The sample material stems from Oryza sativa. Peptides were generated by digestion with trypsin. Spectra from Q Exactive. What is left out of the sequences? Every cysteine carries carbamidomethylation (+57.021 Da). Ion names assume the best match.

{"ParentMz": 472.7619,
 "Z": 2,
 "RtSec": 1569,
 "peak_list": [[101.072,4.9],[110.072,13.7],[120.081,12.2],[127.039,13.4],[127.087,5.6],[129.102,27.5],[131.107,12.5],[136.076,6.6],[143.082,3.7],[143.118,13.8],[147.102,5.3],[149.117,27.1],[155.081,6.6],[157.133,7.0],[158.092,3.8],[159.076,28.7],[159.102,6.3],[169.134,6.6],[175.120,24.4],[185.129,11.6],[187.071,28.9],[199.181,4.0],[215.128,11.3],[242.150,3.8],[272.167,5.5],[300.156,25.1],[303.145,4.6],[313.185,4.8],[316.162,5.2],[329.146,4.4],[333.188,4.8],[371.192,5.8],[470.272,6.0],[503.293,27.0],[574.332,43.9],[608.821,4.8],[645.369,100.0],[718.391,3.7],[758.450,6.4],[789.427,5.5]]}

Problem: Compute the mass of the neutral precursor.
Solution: M = (m/z − 1.00728) × 2 = 943.509 Da.

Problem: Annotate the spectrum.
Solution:
175.120 → y1 +R
333.188 → y3 +AS
503.293 → y5 +GI
574.332 → y6 +A
645.369 → y7 +A
758.450 → y8 +I
187.071 → b2 +DA
300.156 → b3 +I
371.192 → b4 +A
158.092 → y1-NH3
316.162 → y3-NH3
159.076 → a2
143.082 → int AA
157.133 → int AI-CO
185.129 → int AI
242.150 → int AGI
313.185 → int IAAG

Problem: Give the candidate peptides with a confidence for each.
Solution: DAIAAGIASR - 99%

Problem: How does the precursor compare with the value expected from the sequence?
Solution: Theory gives m/z 472.7616; the error is then +0.6 ppm.

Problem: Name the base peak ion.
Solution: That peak, m/z 645.369, is y7: the last 7 residues (AAGIASR), charge 1+.

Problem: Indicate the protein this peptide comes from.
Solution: Alanine aminotransferase 2 (LOC_Os10g25140, Q338N7), residues 187 to 196; number of other genes with the same peptide: 4.

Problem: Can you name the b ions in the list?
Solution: b2, b3 and b4.